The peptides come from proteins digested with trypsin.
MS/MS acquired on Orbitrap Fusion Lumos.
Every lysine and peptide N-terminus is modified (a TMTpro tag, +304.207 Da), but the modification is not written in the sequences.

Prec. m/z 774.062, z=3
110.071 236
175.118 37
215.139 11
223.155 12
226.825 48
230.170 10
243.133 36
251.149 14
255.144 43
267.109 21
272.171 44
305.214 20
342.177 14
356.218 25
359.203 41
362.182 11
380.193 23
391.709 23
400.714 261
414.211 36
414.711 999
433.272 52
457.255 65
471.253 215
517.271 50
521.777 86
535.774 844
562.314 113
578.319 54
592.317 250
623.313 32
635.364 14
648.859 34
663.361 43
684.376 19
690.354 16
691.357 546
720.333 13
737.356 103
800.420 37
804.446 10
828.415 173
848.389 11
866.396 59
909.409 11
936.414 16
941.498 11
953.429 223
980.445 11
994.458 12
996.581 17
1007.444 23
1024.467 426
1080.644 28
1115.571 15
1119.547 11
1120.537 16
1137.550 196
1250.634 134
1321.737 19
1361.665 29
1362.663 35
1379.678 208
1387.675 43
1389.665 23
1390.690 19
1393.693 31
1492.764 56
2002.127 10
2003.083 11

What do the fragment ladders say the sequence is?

The precursor appears at m/z 774.062 with charge 3+; its neutral mass is 2319.164 Da.

y ions in order from the C-terminus, measured from water plus a proton (19.018):
y1 175.118: +156.100 = R
y2 272.171: +97.053 = P
y3 359.203: +87.032 = S
y5 623.313: +264.110 = a gap that fits T + Y (order open)
y6 737.356: +114.043 = N
y7 866.396: +129.040 = E
y8 953.429: +87.033 = S
y9 1024.467: +71.038 = A
y10 1137.550: +113.083 = L/I
y11 1250.634: +113.084 = L/I
y12 1379.678: +129.044 = E
y13 1492.764: +113.086 = L/I
From the last y ion up to MH+: 827.41 = an unresolved gap

b fragments, read from the N-terminus, starting with one proton (1.007):
b1 433.272: +432.265 = Q with the terminal +304.21
b2 562.314: +129.042 = E
b3 691.357: +129.043 = E
b4 828.415: +137.058 = H
b5 941.498: +113.083 = L/I

Partial sequence: QEEHLELLASEN[264.110]SPR. Any L could be I.

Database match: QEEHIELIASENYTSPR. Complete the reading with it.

264.110 = YT (calculated 264.111)
Its calculated mass is 2319.167 Da, and the precursor gives 2319.164.

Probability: 99%
Fragment assignments:
  110.071 imm(H)
  175.118 y1
  215.139 IE-CO internal
  223.155 HI-CO internal
  243.133 IE internal
  251.149 HI internal
  255.144 y2-NH3
  267.109 EH internal
  272.171 y2
  305.214 whole tag
  342.177 y3-NH3
  356.218 IEL internal
  359.203 y3
  362.182 EHI-H2O internal
  380.193 EHI internal
  414.711 b4++
  433.272 b1
  471.253 b5++
  535.774 b6++
  562.314 b2
  592.317 b7++
  623.313 y5
  648.859 b8++
  663.361 a3
  684.376 b9++
  691.357 b3
  720.333 y6-NH3
  737.356 y6
  800.420 a4
  828.415 b4
  848.389 y7-H2O
  866.396 y7
  941.498 b5
  953.429 y8
  1007.444 y9-NH3
  1024.467 y9
  1119.547 y10-H2O
  1137.550 y10
  1250.634 y11
  1361.665 y12-H2O
  1362.663 y12-NH3
  1379.678 y12
  1492.764 y13